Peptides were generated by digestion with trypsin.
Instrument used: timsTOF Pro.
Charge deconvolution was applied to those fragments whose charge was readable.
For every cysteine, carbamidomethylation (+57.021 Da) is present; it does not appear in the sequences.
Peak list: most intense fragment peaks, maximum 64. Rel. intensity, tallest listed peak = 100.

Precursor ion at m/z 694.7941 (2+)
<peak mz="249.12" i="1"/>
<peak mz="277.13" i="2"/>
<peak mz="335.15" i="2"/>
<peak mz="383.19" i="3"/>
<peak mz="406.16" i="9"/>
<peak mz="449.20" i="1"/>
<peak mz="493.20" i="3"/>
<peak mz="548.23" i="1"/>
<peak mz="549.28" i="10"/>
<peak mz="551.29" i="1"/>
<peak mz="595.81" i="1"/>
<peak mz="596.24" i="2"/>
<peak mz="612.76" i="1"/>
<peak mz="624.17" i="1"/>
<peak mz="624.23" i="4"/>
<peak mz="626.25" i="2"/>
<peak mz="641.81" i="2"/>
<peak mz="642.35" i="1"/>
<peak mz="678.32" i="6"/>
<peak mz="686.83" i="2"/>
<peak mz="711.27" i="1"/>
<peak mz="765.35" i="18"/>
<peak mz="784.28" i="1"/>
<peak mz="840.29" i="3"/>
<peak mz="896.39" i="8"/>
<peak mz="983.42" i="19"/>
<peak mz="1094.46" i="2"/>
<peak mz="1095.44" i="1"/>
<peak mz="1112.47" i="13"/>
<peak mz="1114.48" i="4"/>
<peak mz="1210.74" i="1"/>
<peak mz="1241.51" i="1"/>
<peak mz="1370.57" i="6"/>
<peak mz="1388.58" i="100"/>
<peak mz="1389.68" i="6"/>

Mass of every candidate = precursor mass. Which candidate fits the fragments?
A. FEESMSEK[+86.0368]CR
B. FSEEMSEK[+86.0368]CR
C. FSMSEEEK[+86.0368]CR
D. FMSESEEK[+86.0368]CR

Answer: A

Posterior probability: 90%
Annotation:
249.12	a2
335.15	y2
383.19	y5(2+)
406.16	b3
493.20	b4
548.23	y8-NH3(2+)
549.28	y3
612.76	y9-NH3(2+)
624.23	b5
678.32	y4
711.27	b6
765.35	y5
840.29	b7
896.39	y6
983.42	y7
1094.46	y8-H2O
1095.44	y8-NH3
1112.47	y8
1241.51	y9
1388.58	precursor